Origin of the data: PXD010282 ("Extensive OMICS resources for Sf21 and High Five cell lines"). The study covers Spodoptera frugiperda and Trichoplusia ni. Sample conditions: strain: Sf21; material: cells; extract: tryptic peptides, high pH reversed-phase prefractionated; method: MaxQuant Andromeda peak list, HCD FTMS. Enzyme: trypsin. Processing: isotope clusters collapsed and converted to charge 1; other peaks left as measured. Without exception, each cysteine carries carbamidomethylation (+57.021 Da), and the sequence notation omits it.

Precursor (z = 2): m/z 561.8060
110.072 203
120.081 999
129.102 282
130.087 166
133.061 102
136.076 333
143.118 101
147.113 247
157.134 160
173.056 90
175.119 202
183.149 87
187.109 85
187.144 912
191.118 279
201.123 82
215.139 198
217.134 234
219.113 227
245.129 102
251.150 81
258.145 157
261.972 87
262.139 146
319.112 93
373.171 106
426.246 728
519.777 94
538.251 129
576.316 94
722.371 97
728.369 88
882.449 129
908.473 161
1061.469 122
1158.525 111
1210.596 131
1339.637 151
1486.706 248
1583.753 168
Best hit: TLSVALFEDK
Estimated confidence: confident
PTMs: none
Molecular formula: C51H83N11O17
Theoretical neutral mass: 1121.5968 Da
Backbone bonds with an ion: 5 of 9
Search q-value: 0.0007
Precursor neutral mass: 1121.597 Da
Order not fixed by the main ion series: T1-L2, S3-V4, A5-L6, F7-E8
Fragment assignments: 120.08 is imm(F), 129.10 is y1-H2O, 130.09 is y1-NH3, 147.11 is y1, 187.14 is a2, 215.14 is b2, 258.15 is internal-SVA, 262.14 is y2, 373.17 is y3-H2O, 538.25 is y4, 722.37 is y6, 908.47 is y8